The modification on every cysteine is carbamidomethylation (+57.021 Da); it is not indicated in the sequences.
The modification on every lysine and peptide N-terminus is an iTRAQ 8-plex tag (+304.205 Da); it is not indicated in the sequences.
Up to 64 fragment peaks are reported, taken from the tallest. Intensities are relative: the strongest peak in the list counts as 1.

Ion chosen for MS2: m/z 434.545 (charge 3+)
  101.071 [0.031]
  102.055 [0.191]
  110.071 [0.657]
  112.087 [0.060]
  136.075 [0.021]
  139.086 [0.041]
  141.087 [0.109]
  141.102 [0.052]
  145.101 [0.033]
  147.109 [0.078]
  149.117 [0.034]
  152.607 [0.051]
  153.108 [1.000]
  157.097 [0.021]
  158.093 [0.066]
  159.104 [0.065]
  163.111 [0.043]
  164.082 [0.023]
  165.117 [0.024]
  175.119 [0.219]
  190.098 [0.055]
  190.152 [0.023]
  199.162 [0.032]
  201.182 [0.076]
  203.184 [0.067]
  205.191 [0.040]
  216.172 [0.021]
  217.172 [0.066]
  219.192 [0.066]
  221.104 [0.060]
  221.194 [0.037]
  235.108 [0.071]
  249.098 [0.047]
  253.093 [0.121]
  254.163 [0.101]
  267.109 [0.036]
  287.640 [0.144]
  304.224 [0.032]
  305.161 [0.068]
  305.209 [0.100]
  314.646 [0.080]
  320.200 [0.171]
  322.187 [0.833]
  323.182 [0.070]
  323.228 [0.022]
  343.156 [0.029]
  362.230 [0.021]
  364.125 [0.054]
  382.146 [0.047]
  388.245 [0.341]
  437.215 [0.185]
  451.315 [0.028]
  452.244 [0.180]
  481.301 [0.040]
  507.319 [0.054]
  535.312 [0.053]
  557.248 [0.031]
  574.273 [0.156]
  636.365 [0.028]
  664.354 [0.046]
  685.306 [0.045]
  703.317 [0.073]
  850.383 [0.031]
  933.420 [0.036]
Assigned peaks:
m/z 322.19: y2+
m/z 110.07: immonium H
m/z 175.12: y1+
m/z 102.06: immonium E
m/z 437.22: y3+
m/z 452.24: b1+
m/z 574.27: y4+
m/z 287.64: y4++
m/z 253.09: int(HD)
m/z 703.32: y5+
m/z 235.11: y5+++
m/z 305.16: y2-NH3+
m/z 158.09: y1-NH3+
m/z 112.09: immonium R-NH3
m/z 249.10: int(EH-H2O)
m/z 685.31: y5-H2O+
m/z 267.11: int(EH)
m/z 850.38: y6+
m/z 557.25: y4-NH3+
m/z 343.16: y5-H2O++
Putative peptide: M[+15.9949]FEHDFR
Match probability: 99%
Bond coverage: 6 of 6 | Precursor neutral mass: 1300.613 Da

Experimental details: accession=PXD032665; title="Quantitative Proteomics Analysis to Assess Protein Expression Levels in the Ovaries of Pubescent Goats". The sample originates from Capra hircus. Sample details: strain: Anhui white goat; material: ovary; itraq mix: prepubertal and pubertal ovaries. The proteins had been digested by trypsin. Instrument | Q Exactive HF.